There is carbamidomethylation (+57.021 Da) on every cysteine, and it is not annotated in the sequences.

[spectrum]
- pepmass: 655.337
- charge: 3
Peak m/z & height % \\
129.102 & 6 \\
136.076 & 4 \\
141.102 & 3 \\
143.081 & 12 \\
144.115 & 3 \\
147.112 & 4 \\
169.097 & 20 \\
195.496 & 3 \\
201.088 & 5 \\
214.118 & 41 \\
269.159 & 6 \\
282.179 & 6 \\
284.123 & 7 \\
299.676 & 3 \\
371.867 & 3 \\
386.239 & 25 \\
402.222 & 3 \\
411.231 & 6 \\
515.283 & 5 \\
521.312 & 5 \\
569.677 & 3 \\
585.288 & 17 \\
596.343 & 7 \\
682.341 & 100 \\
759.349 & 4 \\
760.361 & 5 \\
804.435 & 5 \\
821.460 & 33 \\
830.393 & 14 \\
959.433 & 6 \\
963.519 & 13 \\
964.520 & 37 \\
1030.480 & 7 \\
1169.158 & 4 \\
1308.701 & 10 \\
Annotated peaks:
m/z 147.11: y1
m/z 386.24: y4
m/z 515.28: y5
m/z 759.35: y7
m/z 830.39: y8
m/z 959.43: y9
m/z 1030.48: y10
m/z 821.46: b8
m/z 411.23: b8 2+
m/z 129.10: y1-H2O
m/z 521.31: b5-NH3
m/z 804.44: b8-NH3
m/z 402.22: b8-H2O 2+
m/z 282.18: internal LPA
m/z 284.12: internal PAD
Proposed peptide: QAKPLPADIAEAEDEPAAK (prob. 0.90)
Modified residues: none; Monoisotopic mass: 1962.9898 Da; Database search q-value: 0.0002; Organism: Trichoplusia ni; Neutral mass: 1962.989 Da; Stretches of unproven order: Q1-D8, E13-D14, P16-A18

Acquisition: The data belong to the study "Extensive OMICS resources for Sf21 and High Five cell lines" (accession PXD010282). The study covers Spodoptera frugiperda and Trichoplusia ni. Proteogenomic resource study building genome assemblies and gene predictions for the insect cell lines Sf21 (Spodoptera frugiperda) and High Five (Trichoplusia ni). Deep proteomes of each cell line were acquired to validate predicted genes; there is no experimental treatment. Recorded for this sample: strain: High Five; material: cells; extract: tryptic peptides, high pH reversed-phase prefractionated; method: MaxQuant Andromeda peak list, HCD FTMS. The proteins had been digested by trypsin. The peak lists were processed by MaxQuant, which moves fragments of known charge to their 1+ m/z.